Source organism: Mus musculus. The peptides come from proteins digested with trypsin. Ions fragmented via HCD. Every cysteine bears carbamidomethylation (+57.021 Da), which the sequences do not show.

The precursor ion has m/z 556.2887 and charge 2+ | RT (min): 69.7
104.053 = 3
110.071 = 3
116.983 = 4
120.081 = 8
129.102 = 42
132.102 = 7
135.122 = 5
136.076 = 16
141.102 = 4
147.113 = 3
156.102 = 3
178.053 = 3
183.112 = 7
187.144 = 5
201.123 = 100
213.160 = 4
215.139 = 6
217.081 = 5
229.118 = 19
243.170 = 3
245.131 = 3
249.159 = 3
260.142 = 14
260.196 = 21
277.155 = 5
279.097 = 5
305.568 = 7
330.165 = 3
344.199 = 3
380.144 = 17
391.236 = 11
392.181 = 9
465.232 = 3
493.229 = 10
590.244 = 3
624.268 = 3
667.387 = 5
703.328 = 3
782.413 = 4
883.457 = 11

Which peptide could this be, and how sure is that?
#1 DLTDYLMKI (almost certain)

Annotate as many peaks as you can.
mz,ion
132.102,y1+
260.196,y2+
391.236,y3+
667.387,y5+
782.413,y6+
883.457,y7+
229.118,b2+
330.165,b3+
243.170,y2-NH3+
590.244,b5-H2O+
703.328,b6-H2O+
201.123,a2+
187.144,int LT-CO
215.139,int LT
217.081,int TD
245.131,int LM
249.159,int YL-CO
260.142,int MK
277.155,int YL
279.097,int DY
380.144,int TDY
392.181,int DYL
493.229,int LTDY
104.053,imm(M)
136.076,imm(Y)

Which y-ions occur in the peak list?
y1, y2, y3, y5, y6 and y7.

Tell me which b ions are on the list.
b2 and b3.

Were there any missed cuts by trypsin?
1, C-terminal to K8.

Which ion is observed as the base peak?
That peak, m/z 201.123, is a2+: the first 2 residues (DL), charge 1+, minus CO.